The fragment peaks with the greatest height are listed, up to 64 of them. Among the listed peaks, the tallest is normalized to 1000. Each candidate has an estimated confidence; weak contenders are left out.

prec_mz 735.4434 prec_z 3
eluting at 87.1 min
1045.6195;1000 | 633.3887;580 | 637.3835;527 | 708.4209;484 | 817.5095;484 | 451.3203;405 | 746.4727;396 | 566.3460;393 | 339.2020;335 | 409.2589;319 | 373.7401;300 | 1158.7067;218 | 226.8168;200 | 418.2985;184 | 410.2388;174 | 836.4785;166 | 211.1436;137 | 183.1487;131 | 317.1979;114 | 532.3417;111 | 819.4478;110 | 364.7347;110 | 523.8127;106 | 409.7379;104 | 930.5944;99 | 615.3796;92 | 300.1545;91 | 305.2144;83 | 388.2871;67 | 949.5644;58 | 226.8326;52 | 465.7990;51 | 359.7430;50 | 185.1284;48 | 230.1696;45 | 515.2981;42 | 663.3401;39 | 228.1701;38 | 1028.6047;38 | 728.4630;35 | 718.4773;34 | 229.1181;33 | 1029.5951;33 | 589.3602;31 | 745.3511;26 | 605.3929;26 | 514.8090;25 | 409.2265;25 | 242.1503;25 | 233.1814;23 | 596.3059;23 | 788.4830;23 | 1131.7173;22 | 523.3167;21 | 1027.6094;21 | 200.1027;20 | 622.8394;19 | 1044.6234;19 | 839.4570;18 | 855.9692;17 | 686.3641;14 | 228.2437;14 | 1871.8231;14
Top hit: [+304.2071]-INTLALDIPLQAADK[+304.2071]
Match confidence: confident, 99%
Modified residues: a TMTpro tag on the N-terminus and a TMTpro tag on K15
Molecular formula: C87[13C]14H172N20[15N]4O29
Calculated mass: 2203.3073 Da
Matched intensity: 80%
Bond coverage: 14 of 14
Measured neutral mass: 2203.308 Da
Labelled peaks: y1 451.32, y2 566.35, y3 637.38, y4 708.42, y5 836.48, y6 949.56, y7^2+ 523.81, b1 418.30, b2 532.34, b3 633.39, b4 746.47, b5 817.51, b6 930.59, b7 1045.62, b8 1158.71, y5-NH3 819.45, y5-H2O^2+ 409.74, y7-NH3 1029.60, y7-H2O^2+ 514.81, y7-NH3^2+ 515.30, b3-H2O 615.38, b4-H2O 728.46, b7-H2O 1027.61, a3 605.39, a4 718.48, internal IP-CO 183.15, internal LA 185.13, internal QA 200.10, internal IP 211.14, internal LD 229.12, internal LQ 242.15, internal ALD 300.15, internal PLQ 339.20, internal PLQA 410.24, internal PLQAAD 596.31, whole tag 305.21

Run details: The proteins had been digested by trypsin. The spectra were recorded on Orbitrap Fusion Lumos.